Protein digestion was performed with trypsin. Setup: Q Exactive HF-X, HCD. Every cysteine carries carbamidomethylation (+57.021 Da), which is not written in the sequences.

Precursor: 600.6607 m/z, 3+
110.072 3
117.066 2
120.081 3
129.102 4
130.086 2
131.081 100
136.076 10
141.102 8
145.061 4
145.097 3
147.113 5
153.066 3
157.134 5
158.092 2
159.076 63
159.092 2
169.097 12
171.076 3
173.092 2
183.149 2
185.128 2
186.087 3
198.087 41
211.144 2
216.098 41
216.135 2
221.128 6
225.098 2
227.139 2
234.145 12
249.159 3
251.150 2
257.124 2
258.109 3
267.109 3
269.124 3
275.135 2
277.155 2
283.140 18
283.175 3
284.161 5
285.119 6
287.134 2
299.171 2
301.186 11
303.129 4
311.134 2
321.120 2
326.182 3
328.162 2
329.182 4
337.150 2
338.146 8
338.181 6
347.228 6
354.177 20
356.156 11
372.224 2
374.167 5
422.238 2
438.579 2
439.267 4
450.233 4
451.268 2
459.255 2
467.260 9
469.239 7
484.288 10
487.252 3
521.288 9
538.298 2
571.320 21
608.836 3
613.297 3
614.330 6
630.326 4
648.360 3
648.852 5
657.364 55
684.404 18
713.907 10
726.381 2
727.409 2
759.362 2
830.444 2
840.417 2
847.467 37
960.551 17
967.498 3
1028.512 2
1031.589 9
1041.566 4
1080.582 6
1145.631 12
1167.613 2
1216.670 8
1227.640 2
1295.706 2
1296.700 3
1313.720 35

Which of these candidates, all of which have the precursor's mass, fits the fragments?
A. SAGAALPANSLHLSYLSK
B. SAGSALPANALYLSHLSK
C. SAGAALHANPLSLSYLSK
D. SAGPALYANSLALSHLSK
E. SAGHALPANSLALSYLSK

B. b and y ions matched in the spectrum: 10 for A, 21 for B, 7 for C, 8 for D and 6 for E.

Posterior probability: 99%
Fragment assignments: y1 +K (147.113); y2 +S (234.145); y3 +L (347.228); y4 +H (484.288); y5 +S (571.320); y6 +L (684.404); y7 +Y (847.467); y8 +L (960.551); y9 +A (1031.589); y10 +N (1145.631); y11 +A (1216.670); y11^2+ (608.836); y12 +P (1313.720); y12^2+ (657.364); y13^2+ +L (713.907); b2 +SA (159.076); b3 +G (216.098); b4 +S (303.129); b5 +A (374.167); b6 +L (487.252); b10 (840.417); y1-18 (129.102); y1-17 (130.086); y2-18 (216.135); y4-17 (467.260); y5-18^2+ (277.155); y7-17 (830.444); y12-18 (1295.706); y12-17 (1296.700); y12-18^2+ (648.360); y12-17^2+ (648.852); b3-18 (198.087); b4-18 (285.119); b5-18 (356.156); b6-18 (469.239); a2 (131.081); a4 (275.135); a6 (459.255); int. GS-28 (117.066); int. PA-28 (141.102); int. GS (145.061); int. AL-28 (157.134); int. AN-28 (158.092); int. PA (169.097); int. LP-28 (183.149); int. AL (185.128); int. AN (186.087); int. LP (211.144); int. SH (225.098); int. HL (251.150); int. ANA (257.124); int. PAN (283.140); int. AGSA (287.134); int. NAL (299.171); int. GSAL (329.182); int. LSH (338.181); int. PANA (354.177); int. LSHL (451.268); int. PANALY (630.326); imm. H (110.072); imm. Y (136.076)